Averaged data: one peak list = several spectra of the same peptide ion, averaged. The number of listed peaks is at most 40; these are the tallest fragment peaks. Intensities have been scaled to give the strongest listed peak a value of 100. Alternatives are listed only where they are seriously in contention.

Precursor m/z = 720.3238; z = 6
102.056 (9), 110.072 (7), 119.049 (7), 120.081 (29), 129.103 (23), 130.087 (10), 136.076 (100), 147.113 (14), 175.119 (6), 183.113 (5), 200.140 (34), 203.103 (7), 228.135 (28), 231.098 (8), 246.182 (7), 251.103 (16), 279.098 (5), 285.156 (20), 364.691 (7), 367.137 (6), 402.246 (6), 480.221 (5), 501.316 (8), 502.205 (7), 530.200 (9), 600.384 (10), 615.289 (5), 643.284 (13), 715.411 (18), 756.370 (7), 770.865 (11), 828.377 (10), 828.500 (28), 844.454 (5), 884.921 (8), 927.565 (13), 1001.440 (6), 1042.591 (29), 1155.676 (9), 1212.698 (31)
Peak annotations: y1 = 147.113; y2 = 246.182; y13²⁺ = 770.865; y14²⁺ = 828.377; y15²⁺ = 884.921; b2 = 279.098; b4 = 530.200; b5 = 643.284; b6 = 756.370; y1-H2O = 129.103; y1-NH3 = 130.087; a2 = 251.103; a4 = 502.205; a5 = 615.289; internal TE-CO = 203.103; internal TE = 231.098; internal DNH = 367.137; internal DNHL = 480.221; imm E = 102.056; imm H = 110.072; imm F = 120.081; imm Y = 136.076
Peptide call: YDNHLLEDYTEEEFKQMDTFIDHDRDMTFSYAAVK (probable)
Mods: none; Intensity explained: 54%; Cleavages seen: 9 of 34; Species: Escherichia coli

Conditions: The sample was prepared from Escherichia coli. Fragmentation used: HCD.